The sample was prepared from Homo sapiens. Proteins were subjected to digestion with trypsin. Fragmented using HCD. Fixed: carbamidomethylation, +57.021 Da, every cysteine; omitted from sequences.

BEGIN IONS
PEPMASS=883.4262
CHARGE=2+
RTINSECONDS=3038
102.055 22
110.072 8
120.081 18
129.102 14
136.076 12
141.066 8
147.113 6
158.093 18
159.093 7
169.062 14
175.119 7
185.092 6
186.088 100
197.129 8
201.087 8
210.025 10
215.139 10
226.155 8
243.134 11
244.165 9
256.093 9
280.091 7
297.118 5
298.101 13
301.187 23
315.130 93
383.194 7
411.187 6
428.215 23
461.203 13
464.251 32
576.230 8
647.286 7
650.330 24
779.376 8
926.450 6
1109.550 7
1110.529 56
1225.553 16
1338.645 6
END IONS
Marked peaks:
186.088,b2
315.130,b3
1110.529,y9
464.251,y4
650.330,y5
301.187,y3
428.215,b4
102.055,immonium E
158.093,a2
120.081,immonium F
1225.553,y10
129.102,y1-H2O
169.062,b2-NH3
298.101,b3-NH3
461.203,internal PSFQ(deam)
136.076,immonium Y
243.134,internal EL
215.139,internal EL-CO
244.165,y2
779.376,y6
201.087,internal AE
226.155,y2-H2O
159.093,immonium W
647.286,internal PSFQ(deam)W
147.113,y1
1338.645,y11
411.187,b4-NH3
185.092,internal PS
926.450,y7
297.118,b3-H2O
Assignment: NAELIDPSFQ(deam)WYGPK (prob. 99%)
Mods: deamidation on Q10
Molecular formula: C83H116N18O25
Calculated monoisotopic mass: 1764.8359 Da
Precursor error: +1.1 ppm